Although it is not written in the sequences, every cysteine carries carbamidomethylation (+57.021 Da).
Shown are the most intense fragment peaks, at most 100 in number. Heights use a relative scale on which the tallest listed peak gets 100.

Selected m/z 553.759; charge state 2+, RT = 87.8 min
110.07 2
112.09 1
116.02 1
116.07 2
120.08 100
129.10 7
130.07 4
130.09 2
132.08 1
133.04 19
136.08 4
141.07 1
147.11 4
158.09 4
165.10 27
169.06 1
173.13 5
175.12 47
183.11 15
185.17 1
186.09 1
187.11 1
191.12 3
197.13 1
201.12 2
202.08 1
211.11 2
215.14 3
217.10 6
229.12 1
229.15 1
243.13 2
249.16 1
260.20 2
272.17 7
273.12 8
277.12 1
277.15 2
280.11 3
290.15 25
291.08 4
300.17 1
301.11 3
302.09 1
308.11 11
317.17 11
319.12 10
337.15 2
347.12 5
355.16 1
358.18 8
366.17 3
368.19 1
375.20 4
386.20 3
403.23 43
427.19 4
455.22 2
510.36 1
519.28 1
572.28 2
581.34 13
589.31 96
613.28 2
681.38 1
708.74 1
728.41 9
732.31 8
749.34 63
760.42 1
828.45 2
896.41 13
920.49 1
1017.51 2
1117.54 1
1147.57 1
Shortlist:
1. [Gln->pyro-Glu]-QVFCWIDR, 99%
Calculated mass: 1105.5015 Da
Intensity explained: 76%
Organism: Apis mellifera
Measured neutral mass: 1105.503 Da
Explained peaks:
imm F 120.08
y(4) 589.31
y(5) 749.34
y(1) 175.12
y(3) 403.23
y(2) 290.15
imm C(cam) 133.04
a(2) 183.11
y(6) 896.41
internal FC 308.11
internal CW-CO 319.12
y(2)-NH3 273.12
b(3) 358.18
y(5)-NH3 732.31
internal WI-CO 272.17
internal CW 347.12
y(1)-NH3 158.09
y(5)-H2O++ 366.17
y(3)-NH3 386.20
internal FC-CO 280.11
internal ID-CO 201.12
y(4)-NH3 572.28
b(2) 211.11
internal ID 229.12
internal WI 300.17
imm R-NH3 112.09

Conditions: The sample was sourced from Apis mellifera. Proteolytic enzyme: trypsin. MS used: Q Exactive.